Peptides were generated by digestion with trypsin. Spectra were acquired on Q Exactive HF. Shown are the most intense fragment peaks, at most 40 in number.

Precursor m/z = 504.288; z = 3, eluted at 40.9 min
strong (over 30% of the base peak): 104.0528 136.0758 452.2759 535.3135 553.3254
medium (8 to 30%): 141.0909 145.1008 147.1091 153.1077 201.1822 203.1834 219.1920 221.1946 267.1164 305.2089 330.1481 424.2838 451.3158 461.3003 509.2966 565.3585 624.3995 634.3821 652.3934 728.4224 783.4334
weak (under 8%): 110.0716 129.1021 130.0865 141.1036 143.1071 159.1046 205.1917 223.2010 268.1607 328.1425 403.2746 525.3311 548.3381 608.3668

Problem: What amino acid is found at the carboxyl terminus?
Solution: It is lysine (K).

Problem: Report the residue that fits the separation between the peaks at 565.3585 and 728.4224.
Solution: The gap is 163.0639, which matches tyrosine (Y), residue mass 163.0633.

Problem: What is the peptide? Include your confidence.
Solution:
- (+304.21)-FTVMYNK(+304.21) (0.99)

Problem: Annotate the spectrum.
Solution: Y immonium = 136.0758, b2-H2O = 535.3135, M immonium = 104.0528, b2 = 553.3254, b1 = 452.2759, b3 = 652.3934, y1 = 451.3158, y2 = 565.3585, intact tag = 305.2089, b3-H2O = 634.3821, a3 = 624.3995, y3 = 728.4224, b4 = 783.4334, a1 = 424.2838, a2 = 525.3311

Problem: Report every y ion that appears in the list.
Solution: y1, y2 and y3.

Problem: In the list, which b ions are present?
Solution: b1, b2, b3 and b4.

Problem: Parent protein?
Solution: Methyltransferase type 11 domain-containing protein (A0A8C2N6J2), residues 43 to 49; the same sequence is also encoded elsewhere (other genes: 3).